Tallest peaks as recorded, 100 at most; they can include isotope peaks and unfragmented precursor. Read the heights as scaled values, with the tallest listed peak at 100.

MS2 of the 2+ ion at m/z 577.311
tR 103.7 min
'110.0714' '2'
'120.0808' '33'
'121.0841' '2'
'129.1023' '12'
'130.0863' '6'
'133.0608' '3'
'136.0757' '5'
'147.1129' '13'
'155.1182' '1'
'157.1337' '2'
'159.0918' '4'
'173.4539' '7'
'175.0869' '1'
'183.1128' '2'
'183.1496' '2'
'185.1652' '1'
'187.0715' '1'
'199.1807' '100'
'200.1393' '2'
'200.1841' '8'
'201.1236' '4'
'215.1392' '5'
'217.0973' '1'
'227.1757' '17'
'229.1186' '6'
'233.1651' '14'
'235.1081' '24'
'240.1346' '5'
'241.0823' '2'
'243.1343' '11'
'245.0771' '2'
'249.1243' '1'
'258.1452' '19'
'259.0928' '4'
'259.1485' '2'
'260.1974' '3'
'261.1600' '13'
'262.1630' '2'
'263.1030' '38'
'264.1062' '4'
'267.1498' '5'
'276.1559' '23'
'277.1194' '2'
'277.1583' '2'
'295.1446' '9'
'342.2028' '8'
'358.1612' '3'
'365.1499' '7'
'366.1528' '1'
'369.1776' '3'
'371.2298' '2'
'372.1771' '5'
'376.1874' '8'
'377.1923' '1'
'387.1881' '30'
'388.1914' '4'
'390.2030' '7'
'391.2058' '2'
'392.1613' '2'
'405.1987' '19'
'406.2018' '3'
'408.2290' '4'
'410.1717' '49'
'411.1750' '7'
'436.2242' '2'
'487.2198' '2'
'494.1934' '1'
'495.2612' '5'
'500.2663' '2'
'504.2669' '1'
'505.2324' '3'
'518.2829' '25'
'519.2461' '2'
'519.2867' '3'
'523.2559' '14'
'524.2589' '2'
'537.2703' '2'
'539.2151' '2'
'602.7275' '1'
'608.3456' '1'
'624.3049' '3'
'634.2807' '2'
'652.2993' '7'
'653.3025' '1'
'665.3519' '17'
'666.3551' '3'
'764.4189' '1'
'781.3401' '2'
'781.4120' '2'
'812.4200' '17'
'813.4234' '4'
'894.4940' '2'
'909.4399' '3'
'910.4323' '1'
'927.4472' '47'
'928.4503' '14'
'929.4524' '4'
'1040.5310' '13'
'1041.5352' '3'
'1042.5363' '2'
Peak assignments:
| m/z | ion |
|---|---|
| 147.1129 | y1 |
| 276.1559 | y2 |
| 405.1987 | y3 |
| 518.2829 | y4 |
| 665.3519 | y5 |
| 812.4200 | y6 |
| 927.4472 | y7 |
| 1040.5310 | y8 |
| 227.1757 | b2 |
| 342.2028 | b3 |
| 129.1023 | y1-18 |
| 130.0863 | y1-17 |
| 258.1452 | y2-18 |
| 387.1881 | y3-18 |
| 909.4399 | y7-18 |
| 199.1807 | a2 |
| 201.1236 | int ID-28 |
| 215.1392 | int LE-28 |
| 229.1186 | int ID |
| 233.1651 | int FL-28 |
| 235.1081 | int DF-28 |
| 241.0823 | int EE-18 |
| 243.1343 | int LE |
| 259.0928 | int EE |
| 261.1600 | int FL |
| 263.1030 | int DF |
| 267.1498 | int FF-28 |
| 295.1446 | int FF |
| 372.1771 | int LEE |
| 376.1874 | int IDF |
| 390.2030 | int FLE |
| 408.2290 | int FFL |
| 410.1717 | int DFF |
| 519.2461 | int FLEE |
| 523.2559 | int IDFF |
| 537.2703 | int FFLE |
| 120.0808 | imm(F) |
| 121.0841 | imm(F)+i |
| 200.1841 | a2+i |
| 259.1485 | y2-18+i |
| 262.1630 | int FL+i |
| 264.1062 | int DF+i |
| 277.1583 | y2+i |
| 377.1923 | int IDF+i |
| 388.1914 | y3-18+i |
| 391.2058 | int FLE+i |
| 406.2018 | y3+i |
| 411.1750 | int DFF+i |
| 519.2867 | y4+i |
| 524.2589 | int IDFF+i |
| 666.3551 | y5+i |
| 813.4234 | y6+i |
| 928.4503 | y7+i |
| 929.4524 | y7+2i |
| 1041.5352 | y8+i |
| 1042.5363 | y8+2i |
Peptide: IIDFFLEEK - 0.99
Explained intensity: 87%
Bonds covered: 8 of 8
Protein match: UDP-2,4-diacetamido-2,4, 6-trideoxy-beta-L-altropyranose hydrolase (HMPREF0397_1944, D5RFF9)
Taxon: Fusobacterium nucleatum
Observed mass: 1152.607 Da
Residues the ladder does not order: none

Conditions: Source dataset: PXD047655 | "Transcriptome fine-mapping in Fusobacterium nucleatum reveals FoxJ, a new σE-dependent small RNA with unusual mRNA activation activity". Derived from Fusobacterium nucleatum subsp. nucleatum ATCC 23726. Sample conditions: strain: ATCC 23726; material: cells; genome: NZ_CP028109.1. The digesting enzyme was trypsin. Fragment spectra were generated by HCD and measured on Orbitrap Fusion.